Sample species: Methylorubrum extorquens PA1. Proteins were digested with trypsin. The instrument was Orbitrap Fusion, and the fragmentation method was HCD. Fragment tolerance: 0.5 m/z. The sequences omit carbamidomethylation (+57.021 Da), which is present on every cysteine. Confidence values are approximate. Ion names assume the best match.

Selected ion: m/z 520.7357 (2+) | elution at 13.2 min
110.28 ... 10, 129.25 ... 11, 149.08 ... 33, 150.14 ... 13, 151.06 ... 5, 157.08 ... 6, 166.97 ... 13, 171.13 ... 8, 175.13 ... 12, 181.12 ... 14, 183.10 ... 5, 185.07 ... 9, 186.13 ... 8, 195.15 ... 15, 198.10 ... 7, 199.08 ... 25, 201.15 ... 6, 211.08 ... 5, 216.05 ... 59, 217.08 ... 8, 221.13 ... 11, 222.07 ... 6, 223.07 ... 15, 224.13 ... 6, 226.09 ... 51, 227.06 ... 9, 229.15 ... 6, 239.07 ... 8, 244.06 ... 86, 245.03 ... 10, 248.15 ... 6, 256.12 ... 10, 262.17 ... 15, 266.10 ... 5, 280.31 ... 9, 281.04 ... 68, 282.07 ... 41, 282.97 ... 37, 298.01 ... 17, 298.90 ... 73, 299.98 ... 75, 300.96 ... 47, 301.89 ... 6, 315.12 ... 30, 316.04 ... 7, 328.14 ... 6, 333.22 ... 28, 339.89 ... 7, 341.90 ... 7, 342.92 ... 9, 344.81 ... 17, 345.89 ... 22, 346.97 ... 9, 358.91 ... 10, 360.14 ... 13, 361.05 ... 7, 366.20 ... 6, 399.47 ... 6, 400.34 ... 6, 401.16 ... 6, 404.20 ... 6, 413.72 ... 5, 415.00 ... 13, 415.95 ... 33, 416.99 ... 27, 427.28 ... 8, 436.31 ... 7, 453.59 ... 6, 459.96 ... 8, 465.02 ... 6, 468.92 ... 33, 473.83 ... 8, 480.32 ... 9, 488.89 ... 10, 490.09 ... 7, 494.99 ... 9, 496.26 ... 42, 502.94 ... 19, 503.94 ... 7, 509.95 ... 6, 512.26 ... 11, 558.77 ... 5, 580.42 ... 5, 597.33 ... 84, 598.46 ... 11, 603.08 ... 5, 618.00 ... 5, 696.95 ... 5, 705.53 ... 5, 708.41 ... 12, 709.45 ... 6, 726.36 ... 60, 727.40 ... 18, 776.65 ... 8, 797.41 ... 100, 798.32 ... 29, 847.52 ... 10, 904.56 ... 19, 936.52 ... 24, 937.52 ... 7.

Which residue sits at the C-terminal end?
Residue: arginine (R).

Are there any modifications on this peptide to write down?
None to report.

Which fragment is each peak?
| m/z | ion |
|---|---|
| 175.13 | y(1) +R |
| 262.17 | y(2) +S |
| 333.22 | y(3) +A |
| 496.26 | y(4) +Y |
| 597.33 | y(5) +T |
| 726.36 | y(6) +E |
| 797.41 | y(7) +A |
| 244.06 | b(2) +NE |
| 315.12 | b(3) +A |
| 157.08 | y(1)-18 |
| 226.09 | b(2)-18 |
| 216.05 | a(2) |
| 708.41 | b(6) or y(6)-18 |
| 598.46 | y(5) M+1 |
| 727.40 | y(6) M+1 |
| 798.32 | y(7) M+1 |

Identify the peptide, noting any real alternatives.
1. NEAETYASR (very high, 99%)